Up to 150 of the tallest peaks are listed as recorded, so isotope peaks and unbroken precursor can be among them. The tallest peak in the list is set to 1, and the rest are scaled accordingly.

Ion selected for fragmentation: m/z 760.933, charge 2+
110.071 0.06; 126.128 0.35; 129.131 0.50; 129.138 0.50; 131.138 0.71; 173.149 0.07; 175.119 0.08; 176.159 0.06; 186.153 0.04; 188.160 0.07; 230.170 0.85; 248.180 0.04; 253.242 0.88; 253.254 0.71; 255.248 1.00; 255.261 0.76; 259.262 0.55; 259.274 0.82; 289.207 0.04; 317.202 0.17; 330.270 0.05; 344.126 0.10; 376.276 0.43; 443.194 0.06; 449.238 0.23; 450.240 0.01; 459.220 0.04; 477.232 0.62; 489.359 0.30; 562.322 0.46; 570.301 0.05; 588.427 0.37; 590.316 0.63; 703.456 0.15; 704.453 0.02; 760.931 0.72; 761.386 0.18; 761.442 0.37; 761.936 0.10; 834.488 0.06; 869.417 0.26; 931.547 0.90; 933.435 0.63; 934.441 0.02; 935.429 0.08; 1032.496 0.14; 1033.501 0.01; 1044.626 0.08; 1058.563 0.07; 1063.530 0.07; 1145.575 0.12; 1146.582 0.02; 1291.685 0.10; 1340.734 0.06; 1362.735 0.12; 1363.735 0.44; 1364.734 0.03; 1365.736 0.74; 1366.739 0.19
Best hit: [+229.1629]-SC[+57.0215]LPMDVLK[+229.1629] (0.99)
Chemical formula: C61[13C]8H119N13[15N]2O18S2 | Monoisotopic mass: 1519.8508 Da | Bonds covered: 8 of 8 | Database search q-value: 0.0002 | Neutral mass: 1519.851 Da
Peak annotations: 126.13 tag reporter, 129.13 tag reporter, 129.14 tag reporter, 131.14 tag reporter, 230.17 intact tag, 289.21 a1, 317.20 b1, 344.13 internal-PMD, 376.28 y1, 443.19 internal-PMDV, 449.24 a2, 450.24 a2 isotope, 459.22 b2-H2O, 477.23 b2, 489.36 y2, 562.32 a3, 588.43 y3, 590.32 b3, 703.46 y4, 704.45 y4 isotope, 760.93 p^2+, 834.49 y5, 931.55 y6, 933.44 b6, 934.44 b6 isotope, 1032.50 b7, 1033.50 b7 isotope, 1044.63 y7

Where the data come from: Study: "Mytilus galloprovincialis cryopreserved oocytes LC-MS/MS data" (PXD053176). The origin of the sample is Mytilus galloprovincialis. Recorded for this sample: material: oocytes; multiplexed conditions: seawater control, DMSO 1.5 M, ethylene glycol 1.5 M, each cryoprotectant with flash freezing or monitored slow freezing; fraction: 6. Peptides were produced with trypsin as the protease. The data come from LTQ Orbitrap Elite.